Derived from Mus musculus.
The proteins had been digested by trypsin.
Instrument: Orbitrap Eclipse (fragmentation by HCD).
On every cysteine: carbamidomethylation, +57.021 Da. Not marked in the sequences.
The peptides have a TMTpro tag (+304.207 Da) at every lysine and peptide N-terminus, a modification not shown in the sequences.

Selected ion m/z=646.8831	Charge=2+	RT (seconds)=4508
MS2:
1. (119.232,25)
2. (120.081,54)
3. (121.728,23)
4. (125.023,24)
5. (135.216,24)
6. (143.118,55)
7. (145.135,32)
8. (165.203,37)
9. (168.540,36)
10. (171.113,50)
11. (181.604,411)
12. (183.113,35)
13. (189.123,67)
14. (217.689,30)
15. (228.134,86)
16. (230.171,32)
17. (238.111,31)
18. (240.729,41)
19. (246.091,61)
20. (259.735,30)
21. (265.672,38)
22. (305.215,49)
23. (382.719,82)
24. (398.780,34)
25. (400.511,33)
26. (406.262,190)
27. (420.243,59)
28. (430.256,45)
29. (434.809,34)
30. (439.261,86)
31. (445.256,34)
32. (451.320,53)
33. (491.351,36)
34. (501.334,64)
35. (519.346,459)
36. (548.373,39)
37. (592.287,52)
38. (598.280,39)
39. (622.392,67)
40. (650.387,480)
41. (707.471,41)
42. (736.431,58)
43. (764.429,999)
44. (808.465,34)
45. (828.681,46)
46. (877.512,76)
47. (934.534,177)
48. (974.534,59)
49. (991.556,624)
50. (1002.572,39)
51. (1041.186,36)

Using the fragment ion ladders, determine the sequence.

A neutral mass of 1291.752 Da follows from the precursor at m/z 646.8831 with charge 2+.

With a proton (1.007) as the starting point, the b ladder from the N-terminus reads:
b1 406.262: +405.255 = T with the terminal +304.21
b2 519.346: +113.084 = L/I
b3 650.387: +131.041 = M
b4 764.429: +114.042 = N
b5 877.512: +113.083 = L/I
b6 934.534: +57.022 = G
b7 991.556: +57.022 = G
From the final b ion to the full peptide (MH+, water subtracted): 283.19 = a gap that this step does not resolve

Reading, N- to C-terminus: TLMNLGG[gap 283.19] (unresolved stretches are given as masses). I and L are not distinguished.

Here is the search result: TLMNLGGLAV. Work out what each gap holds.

283.19 Da is LAV, whose residues add up to 283.190.
Its calculated mass is 1291.749 Da, and the precursor gives 1291.752.

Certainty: confident
Peak assignments:
- 171.113: y2-H2O
- 189.123: y2
- 228.134: internal-NL
- 246.091: internal-MN
- 305.215: intact tag
- 406.262: b1
- 491.351: a2
- 501.334: b2-H2O
- 519.346: b2
- 622.392: a3
- 650.387: b3
- 736.431: a4
- 764.429: b4
- 877.512: b5
- 934.534: b6
- 974.534: b7-NH3
- 991.556: b7